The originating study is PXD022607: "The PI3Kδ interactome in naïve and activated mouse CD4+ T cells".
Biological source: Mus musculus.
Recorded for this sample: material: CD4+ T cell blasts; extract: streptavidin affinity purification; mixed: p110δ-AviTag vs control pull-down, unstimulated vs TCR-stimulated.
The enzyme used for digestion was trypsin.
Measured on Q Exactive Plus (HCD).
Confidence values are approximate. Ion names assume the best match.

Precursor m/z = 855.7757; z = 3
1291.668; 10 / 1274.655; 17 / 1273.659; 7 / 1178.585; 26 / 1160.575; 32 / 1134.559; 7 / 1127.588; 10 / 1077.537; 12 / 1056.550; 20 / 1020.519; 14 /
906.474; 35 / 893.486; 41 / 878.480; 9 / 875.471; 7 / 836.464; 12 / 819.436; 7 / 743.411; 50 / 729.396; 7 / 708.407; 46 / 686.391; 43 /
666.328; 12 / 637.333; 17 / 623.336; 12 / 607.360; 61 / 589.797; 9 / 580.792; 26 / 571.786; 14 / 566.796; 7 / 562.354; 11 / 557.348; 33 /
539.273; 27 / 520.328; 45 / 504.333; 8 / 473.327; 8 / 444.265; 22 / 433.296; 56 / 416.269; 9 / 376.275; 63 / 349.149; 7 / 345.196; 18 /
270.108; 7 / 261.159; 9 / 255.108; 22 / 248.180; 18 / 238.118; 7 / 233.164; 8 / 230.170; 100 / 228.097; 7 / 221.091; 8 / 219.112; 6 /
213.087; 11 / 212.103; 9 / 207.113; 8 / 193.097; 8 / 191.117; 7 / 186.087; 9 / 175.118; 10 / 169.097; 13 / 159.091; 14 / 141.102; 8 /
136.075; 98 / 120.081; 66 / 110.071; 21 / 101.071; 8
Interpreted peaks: 376.275 = y1+ +K(+229.16); 433.296 = y2+ +G; 520.328 = y3+ +S; 607.360 = y4+ +S; 708.407 = y5+ +T; 836.464 = y6+ +Q; 893.486 = y7+ +G; 1056.550 = y8+ +Y; 1127.588 = y9+ +A; 1274.655 = y10+ +F; 345.196 = b1+ +(+229.16)-D; 444.265 = b2+ +V; 557.348 = b3+ +L; 686.391 = b4+ +E; 743.411 = b5+ +G; 906.474 = b6+ +Y; 1020.519 = b7+ +N; 1077.537 = b8+ +G; 1178.585 = b9+ +T; 1291.668 = b10+ +I; 819.436 = y6-NH3+; 875.471 = y7-H2O+; 1160.575 = b9-H2O+; 1273.659 = b10-H2O+; 416.269 = a2+; 878.480 = a6+; 186.087 = GQ internal; 191.117 = FA-CO internal; 193.097 = GY-CO internal; 219.112 = FA internal; 221.091 = GY internal; 233.164 = IF-CO internal; 261.159 = IF internal; 349.149 = YGQ internal; 101.071 = imm(Q); 120.081 = imm(F); 136.075 = imm(Y); 230.170 = whole tag
Best candidate: (+229.16)-DVLEGYNGTIFAYGQTSSGK(+229.16)
Assignment confidence: 0.99
Other contenders: none found
Explained intensity: 76%
Neutral mass: 2564.305 Da
Order not fixed by the main ion series: none